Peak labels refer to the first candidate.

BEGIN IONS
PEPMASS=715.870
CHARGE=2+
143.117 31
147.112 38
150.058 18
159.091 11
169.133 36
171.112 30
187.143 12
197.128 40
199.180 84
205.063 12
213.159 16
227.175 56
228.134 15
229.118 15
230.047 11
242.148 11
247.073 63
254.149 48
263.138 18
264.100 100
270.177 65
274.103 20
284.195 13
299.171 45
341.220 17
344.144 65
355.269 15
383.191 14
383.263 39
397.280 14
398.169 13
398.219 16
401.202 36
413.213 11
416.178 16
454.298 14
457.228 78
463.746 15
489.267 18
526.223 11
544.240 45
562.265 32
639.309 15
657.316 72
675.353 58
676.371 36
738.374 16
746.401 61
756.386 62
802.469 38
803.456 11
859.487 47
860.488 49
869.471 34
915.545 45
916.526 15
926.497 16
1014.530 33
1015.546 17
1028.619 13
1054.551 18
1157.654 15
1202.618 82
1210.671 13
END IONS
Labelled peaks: {"150.058": "y_1 +M", "264.100": "y_2 +N", "562.265": "y_6", "675.353": "y_7 +I", "1015.546": "y_10 +QIV", "274.103": "b_3 +TGD", "416.178": "b_5 +AA", "544.240": "b_6 +Q", "657.316": "b_7 +I", "756.386": "b_8 +V", "869.471": "b_9 +I", "926.497": "b_10 +G", "1054.551": "b_12 +AG", "247.073": "y_2-NH3", "398.169": "b_5-H2O", "526.223": "b_6-H2O", "639.309": "b_7-H2O", "738.374": "b_8-H2O", "242.148": "int. IGA", "299.171": "int. IGAG", "341.220": "int. QIV", "383.263": "int. IVIG", "454.298": "int. QIVI"}
Proposed peptide: TGDAAQIVIGAGINM (secure, 99%)
Molecular formula: C60H103N17O21S
Bond coverage: 10 of 14
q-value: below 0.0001
Taxon: Escherichia coli
Observed mass: 1429.725 Da
Termini: one end was not made by the enzyme
Stretches of unproven order: T1-D3, A11-G12

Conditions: Sample species: Homo sapiens. HCT116 cells, doxorubicin 1 µM and biotin 50 µM for 24 h, RIPA lysis, streptavidin bead enrichment of biotinylated proteins, on-bead trypsin digestion, label-free LC-MS/MS on Q Exactive (HCD). Sample conditions: strain: HCT116; material: cells; treatment: doxorubicin and biotin; dose: doxorubicin 1 µM; biotin 50 µM; time: 24 h; medium: McCoy's 5A with dialyzed FBS; extract: streptavidin enrichment of biotinylated proteins. The protease here was trypsin. These spectra were measured on Q Exactive. These are deconvoluted peaks, so an ion of higher charge, the precursor included, can appear at its 1+ m/z.